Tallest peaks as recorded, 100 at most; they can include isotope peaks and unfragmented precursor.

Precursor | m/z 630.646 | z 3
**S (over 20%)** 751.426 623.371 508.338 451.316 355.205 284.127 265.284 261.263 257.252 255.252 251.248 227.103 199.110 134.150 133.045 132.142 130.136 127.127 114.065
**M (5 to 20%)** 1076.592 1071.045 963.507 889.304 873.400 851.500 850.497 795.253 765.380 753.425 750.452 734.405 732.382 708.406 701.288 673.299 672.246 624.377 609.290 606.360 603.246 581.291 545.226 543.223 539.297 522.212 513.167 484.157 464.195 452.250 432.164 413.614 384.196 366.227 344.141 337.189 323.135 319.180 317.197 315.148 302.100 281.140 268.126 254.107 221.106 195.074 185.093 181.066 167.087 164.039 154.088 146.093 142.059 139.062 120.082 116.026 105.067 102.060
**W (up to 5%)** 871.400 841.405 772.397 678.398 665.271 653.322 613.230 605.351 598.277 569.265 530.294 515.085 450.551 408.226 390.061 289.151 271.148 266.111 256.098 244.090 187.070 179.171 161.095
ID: (ac)-AASC(cam)PEGVPEVQDGK(tmtpro)
Confidence: 99%
Molecular formula: C73[13C]7H129N19[15N]2O29S
Calculated mass: 1888.9161 Da
Bond coverage: 7 of 14
Residues the ladder does not order: A1-A2, S3-V8, P9-E10
Identified fragments:
m/z 127.127: reporter
m/z 130.136: reporter
m/z 132.142: reporter
m/z 134.150: reporter
m/z 185.093: b2+
m/z 451.316: y1+
m/z 508.338: y2+
m/z 530.294: y7-NH3++
m/z 605.351: y3-H2O+
m/z 623.371: y3+
m/z 624.377: y3+ iso1
m/z 734.405: y4-NH3+
m/z 751.426: y4+
m/z 850.497: y5+
m/z 851.500: y5+ iso1
m/z 1076.592: y7+

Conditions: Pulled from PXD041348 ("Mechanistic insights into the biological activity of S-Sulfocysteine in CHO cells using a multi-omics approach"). Sample organism: Cricetulus griseus. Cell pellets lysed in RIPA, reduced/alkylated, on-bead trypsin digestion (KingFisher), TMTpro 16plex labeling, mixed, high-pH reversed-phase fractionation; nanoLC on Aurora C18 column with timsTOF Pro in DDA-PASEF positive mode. The sample: run type: fraction series; strain: CHO-K1 GS; material: cells; extract: tryptic peptides, high pH reversed-phase fraction; fraction: fraction 1. Proteolysis: trypsin. For these measurements the instrument was timsTOF Pro.